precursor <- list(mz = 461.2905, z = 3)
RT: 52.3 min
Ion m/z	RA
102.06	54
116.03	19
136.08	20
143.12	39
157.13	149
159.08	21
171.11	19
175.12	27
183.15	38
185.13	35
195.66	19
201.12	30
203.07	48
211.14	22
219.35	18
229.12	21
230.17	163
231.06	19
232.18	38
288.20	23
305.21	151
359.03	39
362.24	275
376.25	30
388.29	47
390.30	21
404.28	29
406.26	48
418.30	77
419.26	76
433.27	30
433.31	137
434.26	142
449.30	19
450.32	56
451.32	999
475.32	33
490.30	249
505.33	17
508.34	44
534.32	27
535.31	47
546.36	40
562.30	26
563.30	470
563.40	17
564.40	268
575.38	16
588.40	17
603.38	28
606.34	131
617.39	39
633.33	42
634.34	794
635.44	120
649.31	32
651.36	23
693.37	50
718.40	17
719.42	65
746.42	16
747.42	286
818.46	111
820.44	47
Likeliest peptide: [+304.2071]-EEALAIK[+304.2071] (prob. 98%)
PTMs: a TMTpro tag on the N-terminus and a TMTpro tag on K7
Elemental formula: C50[13C]14H110N10[15N]4O18
Monoisotopic mass: 1380.8474 Da
Backbone bonds with an ion: 6 of 6
Neutral mass: 1380.850 Da
Order not fixed by the main ion series: none
Matched peaks: 451.32 is y1+; 564.40 is y2+; 635.44 is y3+; 434.26 is b1+; 563.30 is b2+; 634.34 is b3+; 747.42 is b4+; 818.46 is b5+; 433.31 is y1-H2O+; 406.26 is a1+; 535.31 is a2+; 606.34 is a3+; 719.42 is a4+; 157.13 is internal AL-CO; 185.13 is internal AL; 102.06 is E immonium; 305.21 is cleaved tag

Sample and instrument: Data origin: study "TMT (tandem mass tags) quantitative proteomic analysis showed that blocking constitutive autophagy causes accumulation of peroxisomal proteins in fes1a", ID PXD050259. In terms of species, the sample is from Arabidopsis thaliana. The sample: material: seedlings; medium: MS solid medium. The proteins were cleaved with trypsin. Acquisition: HCD on Q Exactive HF.